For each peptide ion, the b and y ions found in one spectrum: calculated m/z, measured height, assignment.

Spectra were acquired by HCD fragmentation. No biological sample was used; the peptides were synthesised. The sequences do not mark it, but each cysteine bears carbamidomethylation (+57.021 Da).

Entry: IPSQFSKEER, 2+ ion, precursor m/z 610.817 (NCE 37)
175.119 30 y1
211.144 10 b2
304.162 37 y2
398.203 7 y6²⁺
433.204 11 y3
462.233 9 y7²⁺
505.749 35 y8²⁺
554.275 73 y9²⁺
561.299 16 y4
648.331 53 y5
795.400 74 y6
923.458 31 y7
1010.490 100 y8
1107.543 42 y9

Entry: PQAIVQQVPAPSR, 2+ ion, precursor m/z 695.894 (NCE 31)
175.119 14 y1
226.119 71 b2
297.156 100 b3
359.204 19 y3
410.240 48 b4
430.241 5 y4
509.308 22 b5
527.294 96 y5
626.362 29 y6
637.367 8 b6
647.367 2 y12²⁺
754.421 31 y7
765.425 11 b7
864.494 13 b8
882.479 67 y8
981.548 81 y9
1094.632 34 y10
1165.669 71 y11
1293.727 6 y12

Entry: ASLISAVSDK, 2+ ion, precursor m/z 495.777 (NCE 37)
147.113 15 y1
159.076 22 b2
262.140 21 y2
272.160 20 b3
349.172 69 y3
385.245 3 b4
448.240 25 y4
519.277 21 y5
606.309 100 y6
719.393 46 y7
832.477 10 y8
919.509 4 y9

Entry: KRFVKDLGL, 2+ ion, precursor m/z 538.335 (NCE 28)
132.102 6 y1
189.123 13 y2
285.203 3 b2
302.207 13 y3
330.221 6 b5²⁺
387.735 13 b6²⁺
417.234 2 y4
444.277 100 b7²⁺
472.787 55 b8²⁺
474.287 6 y8²⁺
531.340 11 b4
545.329 6 y5
644.398 2 y6
659.435 26 b5
774.462 37 b6
791.466 4 y7
887.546 11 b7
944.568 3 b8
947.567 3 y8

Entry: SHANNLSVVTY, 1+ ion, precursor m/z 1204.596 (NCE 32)
225.098 46 b2
296.135 39 b3
410.178 32 b4
524.221 58 b5
637.305 100 b6
724.337 50 b7
795.425 18 y7
823.406 52 b8
922.474 46 b9
1023.522 8 b10

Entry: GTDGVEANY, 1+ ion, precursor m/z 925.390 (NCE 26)
182.081 3 y1
274.103 42 b3
296.124 25 y2
331.125 4 b4
367.161 9 y3
430.193 27 b5
496.204 28 y4
559.236 29 b6
595.272 7 y5
630.273 43 b7
652.294 9 y6
744.316 100 b8
767.321 21 y7
868.368 3 y8

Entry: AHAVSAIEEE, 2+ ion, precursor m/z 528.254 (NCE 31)
148.060 100 y1
209.103 13 b2
277.103 24 y2
280.140 28 b3
325.685 6 b7²⁺
379.209 25 b4
390.206 6 b8²⁺
406.146 7 y3
454.727 1 b9²⁺
466.241 13 b5
537.278 83 b6
650.362 82 b7
779.405 69 b8
908.447 21 b9

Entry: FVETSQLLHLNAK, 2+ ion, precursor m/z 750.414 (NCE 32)
147.113 14 y1
218.150 19 y2
247.144 100 b2
332.193 37 y3
376.187 27 b3
445.277 38 y4
468.785 2 y8²⁺
477.234 10 b4
512.301 10 y9²⁺
562.825 22 y10²⁺
582.336 75 y5
627.346 41 y11²⁺
676.880 16 y12²⁺
692.325 2 b6
695.420 46 y6
805.409 6 b7
808.504 31 y7
936.562 15 y8
1023.595 42 y9
1055.552 8 b9
1124.642 46 y10
1168.636 5 b10
1253.685 65 y11
1282.679 5 b11
1352.753 3 y12
1353.716 4 b12

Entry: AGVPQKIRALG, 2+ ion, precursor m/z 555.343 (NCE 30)
228.134 5 b3
347.716 1 b7²⁺
393.253 1 y7²⁺
416.262 3 y4
441.780 100 y8²⁺
461.285 2 b9²⁺
491.314 5 y9²⁺
517.827 2 b10²⁺
529.346 6 y5
657.441 9 y6
785.499 4 y7
882.552 28 y8

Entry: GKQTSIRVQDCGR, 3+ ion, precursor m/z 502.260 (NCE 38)
175.119 7 y1
186.124 26 b2
232.140 2 y2
314.182 7 b3
392.171 55 y3
445.717 4 y7²⁺
502.262 10 b5
507.198 6 y4
545.775 23 y9²⁺
596.299 70 y10²⁺
635.257 9 y5
660.328 100 y11²⁺
665.830 2 b12²⁺
734.325 10 y6